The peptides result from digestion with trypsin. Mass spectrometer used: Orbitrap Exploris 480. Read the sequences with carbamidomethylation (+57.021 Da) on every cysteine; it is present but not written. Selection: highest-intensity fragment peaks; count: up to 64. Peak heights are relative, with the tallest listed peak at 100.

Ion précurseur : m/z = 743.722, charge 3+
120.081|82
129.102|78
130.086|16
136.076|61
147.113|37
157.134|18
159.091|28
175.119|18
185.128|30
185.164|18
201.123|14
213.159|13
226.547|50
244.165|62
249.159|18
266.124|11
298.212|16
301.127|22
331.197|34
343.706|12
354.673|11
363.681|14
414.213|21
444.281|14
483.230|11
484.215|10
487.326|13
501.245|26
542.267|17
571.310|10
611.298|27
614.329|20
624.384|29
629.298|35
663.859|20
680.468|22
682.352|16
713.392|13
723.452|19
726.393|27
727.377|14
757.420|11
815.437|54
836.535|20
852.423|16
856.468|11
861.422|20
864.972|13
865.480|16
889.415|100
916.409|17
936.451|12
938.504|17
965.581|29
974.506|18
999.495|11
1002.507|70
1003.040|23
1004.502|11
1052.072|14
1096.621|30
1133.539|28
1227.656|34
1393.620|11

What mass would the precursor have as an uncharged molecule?
2228.144 Da, found by subtracting 1.00728 from the m/z and multiplying the difference by 3.

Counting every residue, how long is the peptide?
19 residues in total.

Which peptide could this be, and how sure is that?
RGVNDSPYIMMELVHQLVK 99%

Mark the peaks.
129.10 y1-H2O | 130.09 y1-NH3 | 136.08 imm(Y) | 147.11 y1 | 185.16 int. LV-CO | 213.16 int. LV | 244.17 y4^2 | 266.12 int. HQ | 354.67 b7-H2O^2 | 363.68 b7^2 | 487.33 y4 | 542.27 b5 | 614.33 y10^2 | 624.38 y5 | 629.30 b6 | 723.45 y6 | 836.54 y7 | 861.42 a8 | 889.42 b8 | 965.58 y8 | 974.51 a9 | 1002.51 b9 | 1096.62 y9 | 1133.54 b10 | 1227.66 y10 | 1393.62 b12

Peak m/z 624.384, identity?
m/z 624.384 is assigned as y5, that is, the last 5 residues (HQLVK), charge 1+.

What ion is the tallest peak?
At m/z 889.415: b8, corresponding to the first 8 residues (RGVNDSPY), charge 1+.